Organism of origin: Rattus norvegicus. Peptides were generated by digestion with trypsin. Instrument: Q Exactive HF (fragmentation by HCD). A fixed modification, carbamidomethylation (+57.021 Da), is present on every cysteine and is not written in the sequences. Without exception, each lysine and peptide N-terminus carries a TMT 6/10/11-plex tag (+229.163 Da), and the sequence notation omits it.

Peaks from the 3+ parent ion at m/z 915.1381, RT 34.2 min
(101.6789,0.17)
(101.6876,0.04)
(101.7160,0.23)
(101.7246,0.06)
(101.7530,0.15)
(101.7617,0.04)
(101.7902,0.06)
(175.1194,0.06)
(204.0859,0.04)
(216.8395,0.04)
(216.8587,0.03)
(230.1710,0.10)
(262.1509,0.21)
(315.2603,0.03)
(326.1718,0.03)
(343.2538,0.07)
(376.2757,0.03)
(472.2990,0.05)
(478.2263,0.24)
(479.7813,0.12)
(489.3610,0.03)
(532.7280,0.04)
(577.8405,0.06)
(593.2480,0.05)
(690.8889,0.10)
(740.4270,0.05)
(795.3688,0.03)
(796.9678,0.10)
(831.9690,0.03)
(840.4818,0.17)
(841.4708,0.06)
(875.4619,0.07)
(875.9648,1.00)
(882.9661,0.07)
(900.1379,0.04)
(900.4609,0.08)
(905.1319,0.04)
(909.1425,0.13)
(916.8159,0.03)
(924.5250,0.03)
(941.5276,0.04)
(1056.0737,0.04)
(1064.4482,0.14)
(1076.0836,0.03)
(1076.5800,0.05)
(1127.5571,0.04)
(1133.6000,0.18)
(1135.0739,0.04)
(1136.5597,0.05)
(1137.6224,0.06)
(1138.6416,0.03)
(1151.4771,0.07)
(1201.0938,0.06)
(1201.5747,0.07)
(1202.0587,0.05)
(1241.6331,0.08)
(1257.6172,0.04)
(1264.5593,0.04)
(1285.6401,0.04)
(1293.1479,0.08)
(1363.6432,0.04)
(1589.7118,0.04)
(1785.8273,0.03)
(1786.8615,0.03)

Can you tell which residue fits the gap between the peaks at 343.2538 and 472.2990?
gap=129.0452; residue=glutamate (E); residue mass=129.0426

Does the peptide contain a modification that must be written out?
No.

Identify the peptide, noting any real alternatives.
LETTQRPVPEVLSPASSEDSESR, 99%

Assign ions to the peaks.
175.1194: y1; 230.1710: whole tag; 262.1509: y2; 315.2603: a1; 326.1718: internal-VPE; 343.2538: b1; 472.2990: b2; 478.2263: y4; 479.7813: b6^2; 532.7280: y10^2; 577.8405: b8^2; 593.2480: y5; 690.8889: b10^2; 740.4270: b11^2; 795.3688: y15^2; 796.9678: b12^2; 831.9690: b13-17^2; 840.4818: b13^2; 909.1425: precursor-18^3; 924.5250: b15^2; 941.5276: b6-17; 1064.4482: y10; 1076.0836: b18^2; 1076.5800: b18^2 iso1; 1127.5571: y21-18^2; 1133.6000: b19^2; 1136.5597: y21^2; 1151.4771: y11; 1201.0938: y22^2; 1241.6331: b21^2; 1264.5593: y12; 1363.6432: y13; 1589.7118: y15; 1785.8273: y17

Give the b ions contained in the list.
b1, b2, b6, b8, b10, b11, b12, b13, b15, b18, b19 and b21.

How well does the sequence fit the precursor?
We calculate m/z 915.1364, so the error is +1.8 ppm.

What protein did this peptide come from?
Kinesin-like protein KIF1A (Kif1a, F1M4A4), residues 1418 to 1440.